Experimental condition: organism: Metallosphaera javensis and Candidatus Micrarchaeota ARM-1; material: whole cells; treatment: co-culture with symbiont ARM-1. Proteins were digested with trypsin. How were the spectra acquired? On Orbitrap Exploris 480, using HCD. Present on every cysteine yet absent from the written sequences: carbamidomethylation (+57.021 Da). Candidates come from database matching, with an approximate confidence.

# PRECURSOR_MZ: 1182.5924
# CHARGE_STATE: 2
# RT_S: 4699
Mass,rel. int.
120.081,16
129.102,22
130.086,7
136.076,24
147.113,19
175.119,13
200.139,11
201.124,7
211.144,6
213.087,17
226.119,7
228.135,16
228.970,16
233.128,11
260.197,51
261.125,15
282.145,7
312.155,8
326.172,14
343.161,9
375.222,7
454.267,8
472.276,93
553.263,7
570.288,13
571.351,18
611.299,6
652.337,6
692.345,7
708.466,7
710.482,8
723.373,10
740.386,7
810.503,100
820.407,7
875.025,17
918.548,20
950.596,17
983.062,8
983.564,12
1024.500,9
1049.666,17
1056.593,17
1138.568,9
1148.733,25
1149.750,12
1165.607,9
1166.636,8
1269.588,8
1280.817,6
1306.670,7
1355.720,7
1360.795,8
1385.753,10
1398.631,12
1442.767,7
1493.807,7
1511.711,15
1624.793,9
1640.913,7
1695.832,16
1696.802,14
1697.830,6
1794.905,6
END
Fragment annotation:
147.113	y1+
692.345	y6+
820.407	y7+
1024.500	y9+
1269.588	y11+
1398.631	y12+
1511.711	y13+
1624.793	y14+
1695.832	y15+
1794.905	y16+
228.135	b2+
343.161	b3+
570.288	b5+
740.386	b7+
129.102	y1-H2O+
130.086	y1-NH3+
553.263	b5-NH3+
652.337	b6-NH3+
723.373	b7-NH3+
200.139	a2+
120.081	F immonium
Likeliest peptide: NLDNLVAIIEMNGFQLDESTK
How sure: almost certain, 99%
Modified residues: none
Formula: C102H166N26O36S
Precursor mass error: +1.0 ppm
Backbone bonds with an ion: 12 of 20
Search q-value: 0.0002
Measured neutral mass: 2363.170 Da
Order not fixed by the main ion series: N1-L2, N4-L5, M11-N12, G13-F14, L16-T20